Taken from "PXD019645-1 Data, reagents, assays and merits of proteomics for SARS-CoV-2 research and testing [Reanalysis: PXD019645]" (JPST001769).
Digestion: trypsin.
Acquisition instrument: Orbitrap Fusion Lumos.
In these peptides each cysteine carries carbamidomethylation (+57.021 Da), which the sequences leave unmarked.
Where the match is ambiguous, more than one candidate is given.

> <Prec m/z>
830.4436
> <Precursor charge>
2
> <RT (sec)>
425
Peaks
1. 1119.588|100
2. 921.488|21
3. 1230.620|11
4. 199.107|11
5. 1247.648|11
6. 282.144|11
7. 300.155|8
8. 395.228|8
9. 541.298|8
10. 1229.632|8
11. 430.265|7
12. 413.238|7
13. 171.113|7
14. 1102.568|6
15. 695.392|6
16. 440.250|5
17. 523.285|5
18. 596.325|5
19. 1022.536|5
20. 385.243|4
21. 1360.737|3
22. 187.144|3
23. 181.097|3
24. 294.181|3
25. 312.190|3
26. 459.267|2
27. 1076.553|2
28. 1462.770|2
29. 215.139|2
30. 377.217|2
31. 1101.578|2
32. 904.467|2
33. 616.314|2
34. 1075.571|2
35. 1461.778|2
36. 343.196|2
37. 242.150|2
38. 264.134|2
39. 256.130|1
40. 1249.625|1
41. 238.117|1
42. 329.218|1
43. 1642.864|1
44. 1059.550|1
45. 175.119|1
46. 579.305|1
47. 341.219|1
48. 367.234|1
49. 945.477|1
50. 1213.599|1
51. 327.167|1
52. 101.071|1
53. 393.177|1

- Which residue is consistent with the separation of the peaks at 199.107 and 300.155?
  Gap: 101.048 | Match: threonine (T) | Residue mass: 101.048

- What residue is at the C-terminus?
  R = arginine.

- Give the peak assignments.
  175.12 [y1+]; 459.27 [y4+]; 596.33 [y5+]; 695.39 [y6+]; 921.49 [y8+]; 1022.54 [y9+]; 1119.59 [y10+]; 1247.65 [y11+]; 1360.74 [y12+]; 1461.78 [y13+]; 199.11 [b2+]; 300.16 [b3+]; 413.24 [b4+]; 541.30 [b5+]; 579.31 [y5-NH3+]; 904.47 [y8-NH3+]; 1101.58 [y10-H2O+]; 1102.57 [y10-NH3+]; 1229.63 [y11-H2O+]; 1230.62 [y11-NH3+]; 181.10 [b2-H2O+]; 282.14 [b3-H2O+]; 395.23 [b4-H2O+]; 523.29 [b5-H2O+]; 171.11 [a2+]; 385.24 [a4+]; 187.14 [int. TL-CO]; 215.14 [int. TL]; 242.15 [int. LQ]; 294.18 [int. PTL-H2O]; 312.19 [int. PTL]; 327.17 [int. QPT]; 343.20 [int. TLQ]; 440.25 [int. PTLQ]; 101.07 [imm(Q)]; 1462.77 [y13+ 13C]

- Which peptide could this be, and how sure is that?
  TPTLQPTPEVHNGLR
Posterior probability: 99%
Other contenders: n/a

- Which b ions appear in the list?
  b2, b3, b4 and b5.

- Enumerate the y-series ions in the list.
  y1, y4, y5, y6, y8, y9, y10, y11, y12 and y13.

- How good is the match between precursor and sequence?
  Expected m/z 830.4443; deviation -0.8 ppm.

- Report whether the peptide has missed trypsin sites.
  Missed cleavages: none.